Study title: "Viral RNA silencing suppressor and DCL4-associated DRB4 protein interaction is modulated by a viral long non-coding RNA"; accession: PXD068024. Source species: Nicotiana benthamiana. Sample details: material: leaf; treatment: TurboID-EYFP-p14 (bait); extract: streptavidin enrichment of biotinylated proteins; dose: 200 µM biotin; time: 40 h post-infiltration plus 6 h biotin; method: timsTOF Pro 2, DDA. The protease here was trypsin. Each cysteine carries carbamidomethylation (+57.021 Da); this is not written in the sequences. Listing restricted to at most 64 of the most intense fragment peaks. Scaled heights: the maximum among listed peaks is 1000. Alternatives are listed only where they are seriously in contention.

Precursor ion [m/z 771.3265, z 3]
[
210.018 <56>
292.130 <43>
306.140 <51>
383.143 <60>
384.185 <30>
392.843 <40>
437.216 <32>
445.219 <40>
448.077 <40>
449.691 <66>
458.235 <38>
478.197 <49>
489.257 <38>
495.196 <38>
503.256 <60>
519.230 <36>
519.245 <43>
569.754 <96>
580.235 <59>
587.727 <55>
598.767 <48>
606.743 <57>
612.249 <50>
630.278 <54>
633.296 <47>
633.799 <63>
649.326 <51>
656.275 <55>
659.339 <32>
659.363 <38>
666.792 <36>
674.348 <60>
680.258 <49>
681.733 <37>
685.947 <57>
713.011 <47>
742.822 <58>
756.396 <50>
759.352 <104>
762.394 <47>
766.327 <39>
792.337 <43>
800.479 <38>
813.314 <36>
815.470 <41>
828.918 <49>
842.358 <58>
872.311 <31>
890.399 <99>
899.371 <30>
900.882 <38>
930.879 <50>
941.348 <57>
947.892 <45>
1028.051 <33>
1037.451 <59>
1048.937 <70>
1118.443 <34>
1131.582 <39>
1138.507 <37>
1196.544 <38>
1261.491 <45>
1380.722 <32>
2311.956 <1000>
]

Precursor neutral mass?
Multiplying (m/z − 1.00728) by 3 gives a neutral mass of 2310.958 Da.

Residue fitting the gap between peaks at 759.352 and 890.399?
The residue matching the gap of 131.047 is methionine (M), residue mass 131.040.

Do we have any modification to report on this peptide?
No, none to report.

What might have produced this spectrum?
KECPNAECGAGTFMANHFDR
Confidence: very strong, 99%

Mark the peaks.
y3 = 437.22 | y6 = 759.35 | y7 = 890.40 | y8 = 1037.45 | y8++ = 519.23 | y9 = 1138.51 | y9++ = 569.75 | y11++ = 633.80 | y15++ = 842.36 | y16++ = 899.37 | y17++ = 947.89 | b8++ = 495.20 | b11++ = 587.73 | b5-NH3 = 612.25 | b5-H2O++ = 306.14 | parent = 2311.96

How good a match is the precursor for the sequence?
The theoretical value, m/z 771.3262, yields a relative error of +0.4 ppm.